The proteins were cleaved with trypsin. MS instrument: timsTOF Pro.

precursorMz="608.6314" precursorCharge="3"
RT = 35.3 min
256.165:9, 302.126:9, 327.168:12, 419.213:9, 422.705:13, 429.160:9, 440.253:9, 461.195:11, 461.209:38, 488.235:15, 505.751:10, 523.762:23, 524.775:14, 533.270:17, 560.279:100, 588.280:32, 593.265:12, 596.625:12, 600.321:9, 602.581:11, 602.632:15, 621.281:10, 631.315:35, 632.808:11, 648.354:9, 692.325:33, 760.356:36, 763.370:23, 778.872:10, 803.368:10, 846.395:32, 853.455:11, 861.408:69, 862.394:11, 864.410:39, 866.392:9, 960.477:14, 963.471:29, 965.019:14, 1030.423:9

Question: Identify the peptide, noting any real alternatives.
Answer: KYEAEAATVTEAVNGDR - near certain, 99%

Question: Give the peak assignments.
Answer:
y4	461.209
y5	560.279
y6	631.315
y7	760.356
y8	861.408
y9	960.477
b5	621.281
b6	692.325
b7	763.370
b8	864.410
b9	963.471
b12(2+)	632.808
b8-18	846.395
b10-18(2+)	523.762
b11-18(2+)	588.280
precursor-18(3+)	602.632

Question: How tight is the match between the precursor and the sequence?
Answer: The calculated m/z is 608.6305, so the error is +1.5 ppm.

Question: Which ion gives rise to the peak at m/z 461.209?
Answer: m/z: 461.209 | Ion: y4 | Description: the last 4 residues (NGDR), charge 1+

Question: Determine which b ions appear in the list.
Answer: b5, b6, b7, b8, b9 and b12.